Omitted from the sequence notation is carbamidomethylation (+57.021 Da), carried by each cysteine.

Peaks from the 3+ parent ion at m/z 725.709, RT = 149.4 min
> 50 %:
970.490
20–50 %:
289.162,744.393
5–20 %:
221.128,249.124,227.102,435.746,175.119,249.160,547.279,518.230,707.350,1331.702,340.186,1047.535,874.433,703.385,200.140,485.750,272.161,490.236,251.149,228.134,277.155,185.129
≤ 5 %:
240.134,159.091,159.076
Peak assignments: 970.490 is y9, 289.162 is y3, 744.393 is y7, 227.102 is int. PE, 175.119 is y1, 518.230 is y5, 707.350 is b8, 340.186 is int. LPE, 200.140 is int. IN-CO, 485.750 is y9 2+, 251.149 is b2, 228.134 is int. IN, 185.129 is int. AL
Candidate sequences:
1) IHDVGAGGLSNALPELINDGGR | 90%
Mods: none
Molecular formula: C92H151N29O32
Explained intensity: 63%
Bond coverage: 7 of 21
Organism: Pseudomonas aeruginosa
Peptide ends: one end was not made by the enzyme
Order not shown by the fragments: I1-H2, D3-G8, L9-L13, P14-E15, N18-D19

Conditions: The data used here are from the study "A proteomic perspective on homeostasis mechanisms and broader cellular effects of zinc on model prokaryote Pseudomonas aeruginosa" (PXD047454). Sample: Pseudomonas aeruginosa PAO1. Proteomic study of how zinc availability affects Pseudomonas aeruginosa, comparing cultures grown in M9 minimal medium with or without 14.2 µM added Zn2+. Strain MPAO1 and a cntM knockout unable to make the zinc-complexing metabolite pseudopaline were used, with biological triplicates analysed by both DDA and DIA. Conditions of this sample: material: cells; medium: M9 minimal medium; time: 16 h (mid-log phase). Proteolysis: trypsin. Recorded on Q Exactive.